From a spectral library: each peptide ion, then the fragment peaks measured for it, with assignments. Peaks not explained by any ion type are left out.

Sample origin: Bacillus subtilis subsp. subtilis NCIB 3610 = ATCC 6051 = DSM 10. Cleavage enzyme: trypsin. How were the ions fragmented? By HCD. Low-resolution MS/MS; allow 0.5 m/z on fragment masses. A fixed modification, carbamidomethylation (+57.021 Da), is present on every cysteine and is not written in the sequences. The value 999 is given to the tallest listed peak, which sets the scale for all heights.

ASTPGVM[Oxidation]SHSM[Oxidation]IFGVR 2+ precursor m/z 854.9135
242.13 = 235 [b3-H2O]
331.23 = 390 [y3]
339.26 = 241 [b4-H2O]
357.27 = 279 [b4]
414.29 = 383 [b5]
478.20 = 196 [y4]
513.23 = 446 [b6]
514.16 = 180 [b6 13C]
725.45 = 999 [y13^2+]
1049.41 = 193 [y9]
Conf.: very strong

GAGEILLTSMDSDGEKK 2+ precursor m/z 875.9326
258.10 = 48 [y2-NH3]
275.23 = 67 [y2]
287.09 = 66 [a4]
297.18 = 31 [b4-H2O]
315.14 = 191 [b4]
400.28 = 103 [a5]
410.19 = 68 [b5-H2O]
428.16 = 141 [b5]
461.23 = 109 [y4]
513.24 = 75 [a6]
523.16 = 44 [b6-H2O]
541.17 = 96 [b6]
542.26 = 27 [b6 13C]
626.24 = 43 [a7]
636.25 = 23 [b7-H2O]
654.20 = 45 [b7]
662.14 = 999 [y12^2+]
778.19 = 54 [y7]
909.36 = 49 [y8]
978.36 = 21 [y9-H2O]
996.36 = 152 [y9]
997.48 = 35 [y9 13C]
1079.48 = 25 [y10-H2O]
1097.59 = 342 [y10]
1192.52 = 30 [y11-H2O]
Conf.: very strong

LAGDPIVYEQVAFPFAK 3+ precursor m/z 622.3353
214.15 = 88 [a3]
218.18 = 165 [y2]
357.17 = 265 [b4]
365.12 = 93 [y3]
454.15 = 140 [b5 or y8^2+]
462.20 = 999 [y4]
463.12 = 250 [y4 13C]
567.33 = 276 [b6]
609.26 = 395 [y5]
610.25 = 118 [y5 13C]
666.24 = 503 [b7]
667.19 = 131 [b7 13C]
680.23 = 712 [y6]
681.29 = 167 [y6 13C]
779.37 = 331 [y7]
780.42 = 102 [y7 13C]
824.40 = 211 [b15^2+]
829.36 = 212 [b8]
907.41 = 170 [y8]
958.26 = 114 [b9]
1036.52 = 108 [y9]
1199.59 = 90 [y10]
Conf.: very strong